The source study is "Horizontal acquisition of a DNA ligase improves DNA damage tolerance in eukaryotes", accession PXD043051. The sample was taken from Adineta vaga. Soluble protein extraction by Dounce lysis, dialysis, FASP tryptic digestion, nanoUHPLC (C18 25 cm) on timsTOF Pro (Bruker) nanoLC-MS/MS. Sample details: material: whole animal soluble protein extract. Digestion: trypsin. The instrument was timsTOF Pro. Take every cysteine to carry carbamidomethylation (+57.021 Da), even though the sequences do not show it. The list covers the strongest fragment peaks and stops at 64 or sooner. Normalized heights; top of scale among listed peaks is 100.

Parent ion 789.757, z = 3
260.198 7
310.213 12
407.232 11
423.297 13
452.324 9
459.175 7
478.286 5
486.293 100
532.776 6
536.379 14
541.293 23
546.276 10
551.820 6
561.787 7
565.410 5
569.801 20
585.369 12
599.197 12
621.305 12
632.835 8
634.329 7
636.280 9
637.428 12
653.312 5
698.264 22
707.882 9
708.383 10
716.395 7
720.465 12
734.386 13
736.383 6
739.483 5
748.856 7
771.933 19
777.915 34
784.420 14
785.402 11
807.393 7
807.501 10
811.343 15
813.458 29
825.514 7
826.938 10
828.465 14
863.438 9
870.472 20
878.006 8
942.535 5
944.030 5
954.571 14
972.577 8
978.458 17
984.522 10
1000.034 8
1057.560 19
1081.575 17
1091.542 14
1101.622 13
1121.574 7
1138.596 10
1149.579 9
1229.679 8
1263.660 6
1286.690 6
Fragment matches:
260.198	y2+ +LK
486.293	y4+ +PE
585.369	y5+ +V
716.395	y6+ +M
813.458	y7+ +P
407.232	y7++
870.472	y8+ +G
984.522	y9+ +N
1081.575	y10+ +P
541.293	y10++
1138.596	y11+ +G
569.801	y11++
310.213	b3+ +LPV
423.297	b4+ +I
536.379	b5+ +L
637.428	b6+ +T
825.514	b8+ +TS
972.577	b9+ +F
1101.622	b10+ +E
1229.679	b11+ +Q
1286.690	b12+ +G
532.776	y10-NH3++
1121.574	y11-NH3+
720.465	b7-H2O+
807.501	b8-H2O+
954.571	b9-H2O+
First choice: LPVILTTSFEQGPNGPMVPELK, probability 70%; LPVILTTSFEQGPNGPMVPEIK, probability 30%
Measured neutral mass: 2366.249 Da